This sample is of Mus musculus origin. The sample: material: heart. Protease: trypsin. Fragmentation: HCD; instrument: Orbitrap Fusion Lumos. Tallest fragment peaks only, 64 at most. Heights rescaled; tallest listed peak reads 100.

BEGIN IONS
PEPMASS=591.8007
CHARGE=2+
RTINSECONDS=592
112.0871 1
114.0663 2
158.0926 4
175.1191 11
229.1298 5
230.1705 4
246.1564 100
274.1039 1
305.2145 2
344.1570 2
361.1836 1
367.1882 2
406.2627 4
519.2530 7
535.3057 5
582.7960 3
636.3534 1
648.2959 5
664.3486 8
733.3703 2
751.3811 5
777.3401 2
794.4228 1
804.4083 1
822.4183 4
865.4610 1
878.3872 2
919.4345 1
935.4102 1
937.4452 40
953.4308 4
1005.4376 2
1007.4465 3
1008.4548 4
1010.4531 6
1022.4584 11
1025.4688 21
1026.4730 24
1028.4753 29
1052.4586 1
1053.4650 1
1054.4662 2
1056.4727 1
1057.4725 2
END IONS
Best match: [+304.2071]-TEESADAR
Posterior probability: 99%
Mods: a TMTpro tag on the N-terminus
Matched intensity: 64%
Measured neutral mass: 1181.587 Da
Order not shown by the fragments: none
Ion assignments:
  112.0871 immonium R-NH3
  158.0926 y1-NH3
  175.1191 y1
  229.1298 y2-NH3
  246.1564 y2
  274.1039 internal SAD
  305.2145 intact tag
  344.1570 y3-NH3
  361.1836 y3
  406.2627 b1
  519.2530 y5
  535.3057 b2
  582.7960 precursor-H2O++
  636.3534 a3
  648.2959 y6
  664.3486 b3
  733.3703 b4-H2O
  751.3811 b4
  777.3401 y7
  794.4228 a5
  804.4083 b5-H2O
  822.4183 b5
  919.4345 b6-H2O
  937.4452 b6